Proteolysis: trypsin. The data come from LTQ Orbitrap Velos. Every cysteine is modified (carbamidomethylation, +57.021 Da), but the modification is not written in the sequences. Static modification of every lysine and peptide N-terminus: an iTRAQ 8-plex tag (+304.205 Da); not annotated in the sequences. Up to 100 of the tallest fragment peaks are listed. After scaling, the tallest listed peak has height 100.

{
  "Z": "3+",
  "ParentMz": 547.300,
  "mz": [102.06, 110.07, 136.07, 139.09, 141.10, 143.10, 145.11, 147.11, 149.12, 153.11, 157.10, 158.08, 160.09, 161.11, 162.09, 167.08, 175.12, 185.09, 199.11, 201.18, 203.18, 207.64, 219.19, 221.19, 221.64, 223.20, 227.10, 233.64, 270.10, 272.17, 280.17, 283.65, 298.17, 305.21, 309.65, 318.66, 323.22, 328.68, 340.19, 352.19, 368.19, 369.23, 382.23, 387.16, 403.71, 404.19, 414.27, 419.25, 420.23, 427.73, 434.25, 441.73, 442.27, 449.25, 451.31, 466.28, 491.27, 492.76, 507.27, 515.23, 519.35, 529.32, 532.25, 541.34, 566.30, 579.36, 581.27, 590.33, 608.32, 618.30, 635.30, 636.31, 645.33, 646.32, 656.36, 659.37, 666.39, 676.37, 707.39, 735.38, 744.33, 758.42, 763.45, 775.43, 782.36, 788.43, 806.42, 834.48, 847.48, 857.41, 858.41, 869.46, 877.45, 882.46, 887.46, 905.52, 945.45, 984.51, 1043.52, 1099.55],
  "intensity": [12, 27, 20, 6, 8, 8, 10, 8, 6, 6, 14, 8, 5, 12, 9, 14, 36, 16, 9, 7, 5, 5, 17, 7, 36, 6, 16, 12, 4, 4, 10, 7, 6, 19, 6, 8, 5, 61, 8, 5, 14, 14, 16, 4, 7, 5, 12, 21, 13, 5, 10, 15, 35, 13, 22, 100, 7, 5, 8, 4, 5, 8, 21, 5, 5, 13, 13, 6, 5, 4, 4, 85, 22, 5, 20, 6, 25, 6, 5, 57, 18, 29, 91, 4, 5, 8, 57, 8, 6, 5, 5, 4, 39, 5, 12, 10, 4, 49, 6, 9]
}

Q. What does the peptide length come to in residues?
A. Residues: 13.

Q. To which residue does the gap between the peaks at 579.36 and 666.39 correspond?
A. Between the peaks lies a gap of 87.03, matching serine (S), for which the residue mass is 87.03.

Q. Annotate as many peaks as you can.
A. immonium E at 102.06 | internal PS-CO at 157.10 | internal PS-H2O at 167.08 | y1 at 175.12 | internal PS at 185.09 | y4^2+ at 233.64 | y2 at 272.17 | internal PSL-H2O at 280.17 | internal PSL at 298.17 | cleaved tag at 305.21 | y3-NH3 at 352.19 | y3 at 369.23 | y7^2+ at 382.23 | b1 at 420.23 | y4-NH3 at 449.25 | y4 at 466.28 | b2 at 507.27 | y5 at 579.36 | a3 at 608.32 | b3-H2O at 618.30 | b3 at 636.31 | y6 at 666.39 | a4 at 707.39 | b4 at 735.38 | y7 at 763.45 | b5 at 806.42 | y8 at 834.48 | b6 at 877.45 | y9 at 905.52 | b8-H2O at 1043.52

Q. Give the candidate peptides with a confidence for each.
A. DSEVAAPSLPPPR, 99%

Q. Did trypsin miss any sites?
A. Zero.

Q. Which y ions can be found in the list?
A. y1, y2, y3, y4, y5, y6, y7, y8 and y9.